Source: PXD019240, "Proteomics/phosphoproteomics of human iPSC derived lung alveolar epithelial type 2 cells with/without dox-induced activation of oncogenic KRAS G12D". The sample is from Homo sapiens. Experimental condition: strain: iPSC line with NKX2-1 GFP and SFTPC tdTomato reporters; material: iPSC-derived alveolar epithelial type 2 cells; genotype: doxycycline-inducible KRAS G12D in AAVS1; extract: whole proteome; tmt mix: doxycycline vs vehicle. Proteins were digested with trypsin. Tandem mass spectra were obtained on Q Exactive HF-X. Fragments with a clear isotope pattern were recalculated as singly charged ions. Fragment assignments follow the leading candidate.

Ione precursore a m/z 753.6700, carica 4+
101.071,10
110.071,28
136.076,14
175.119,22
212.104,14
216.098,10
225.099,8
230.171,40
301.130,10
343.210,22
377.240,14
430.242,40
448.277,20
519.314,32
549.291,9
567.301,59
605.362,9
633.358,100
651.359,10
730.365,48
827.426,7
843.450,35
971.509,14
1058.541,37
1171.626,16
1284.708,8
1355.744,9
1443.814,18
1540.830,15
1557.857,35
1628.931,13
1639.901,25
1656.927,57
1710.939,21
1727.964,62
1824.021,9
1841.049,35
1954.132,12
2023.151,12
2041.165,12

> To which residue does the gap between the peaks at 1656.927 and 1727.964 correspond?
It works out to 71.037, which fits alanine (A) (residue mass 71.037).

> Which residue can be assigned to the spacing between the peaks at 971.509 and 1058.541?
The interval measures 87.032 and matches serine (S), residue mass 87.032.

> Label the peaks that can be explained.
mz,ion
101.07,immonium Q
110.07,immonium H
136.08,immonium Y
175.12,y1
212.10,internal NP
216.10,internal SQ
225.10,internal HS
230.17,tag ion
301.13,internal YH
343.21,y3
377.24,b1
430.24,y4
448.28,b2
519.31,b3
549.29,y5-H2O
567.30,y5
605.36,a4
633.36,b4
730.37,y6
827.43,b6-NH3
843.45,y7
971.51,y8
1058.54,y9
1171.63,y10
1284.71,y11
1355.74,y12
1443.81,b9
1540.83,b10-NH3
1557.86,b10
1628.93,a11
1639.90,b11-NH3
1656.93,b11
1710.94,b12-NH3
1727.96,b12
1824.02,b13-NH3
1841.05,b13
1954.13,b14
2023.15,b15-H2O
2041.17,b15

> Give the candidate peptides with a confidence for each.
(tmt)-FAANPNQNK(tmt)NVALLSQLYHSPAR
Confidence: 0.99